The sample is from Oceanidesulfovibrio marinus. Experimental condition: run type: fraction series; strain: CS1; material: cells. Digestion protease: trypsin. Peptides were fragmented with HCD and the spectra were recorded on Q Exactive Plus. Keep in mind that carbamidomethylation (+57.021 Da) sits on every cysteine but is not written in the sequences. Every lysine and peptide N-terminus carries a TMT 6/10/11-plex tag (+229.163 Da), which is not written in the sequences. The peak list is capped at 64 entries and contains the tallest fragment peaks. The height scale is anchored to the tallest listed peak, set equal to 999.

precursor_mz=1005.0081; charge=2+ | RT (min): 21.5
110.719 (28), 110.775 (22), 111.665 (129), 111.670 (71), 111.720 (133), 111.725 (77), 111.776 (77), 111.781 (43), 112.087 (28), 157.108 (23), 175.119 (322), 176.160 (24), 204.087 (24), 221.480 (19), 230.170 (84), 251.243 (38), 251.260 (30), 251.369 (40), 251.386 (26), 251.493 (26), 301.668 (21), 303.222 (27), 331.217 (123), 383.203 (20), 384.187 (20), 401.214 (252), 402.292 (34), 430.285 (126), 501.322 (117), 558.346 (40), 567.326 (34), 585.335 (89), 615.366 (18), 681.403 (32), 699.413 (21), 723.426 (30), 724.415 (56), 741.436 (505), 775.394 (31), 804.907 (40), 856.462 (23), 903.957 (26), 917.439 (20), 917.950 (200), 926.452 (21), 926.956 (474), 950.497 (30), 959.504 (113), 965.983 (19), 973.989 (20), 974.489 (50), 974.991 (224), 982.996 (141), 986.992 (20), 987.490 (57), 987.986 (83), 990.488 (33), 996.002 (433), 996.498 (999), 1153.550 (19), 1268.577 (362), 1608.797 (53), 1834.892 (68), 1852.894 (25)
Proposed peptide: TVAGGCTNYDALRPER (99%)
Elemental formula: C81[13C]4H138N25[15N]O28S
Theoretical neutral mass: 2007.9999 Da
Precursor mass error: +0.9 ppm
Bond coverage: 11 of 15
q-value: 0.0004
Protein match: Periplasmic [NiFe] hydrogenase large subunit (DQK91_07035, A0A6P1ZIP9)
Protein's organism: Oceanidesulfovibrio marinus
Residues whose order the peaks leave open: T7-N8, A11-R13, P14-E15
Explained peaks: 112.09 -> immonium R-NH3, 157.11 -> y_1-H2O, 175.12 -> y_1, 230.17 -> intact tag, 303.22 -> a_1, 331.22 -> b_1, 383.20 -> y_3-H2O, 384.19 -> y_3-NH3, 401.21 -> y_3, 402.29 -> a_2, 430.29 -> b_2, 501.32 -> b_3, 558.35 -> b_4, 615.37 -> b_5, 723.43 -> y_6-H2O, 724.42 -> y_6-NH3, 741.44 -> y_6, 775.39 -> b_6, 804.91 -> b_13++, 856.46 -> y_7, 917.95 -> b_15++, 990.49 -> b_8, 996.00 -> p-H2O++, 996.50 -> p-NH3++, 1153.55 -> b_9, 1268.58 -> b_10, 1608.80 -> b_13, 1834.89 -> b_15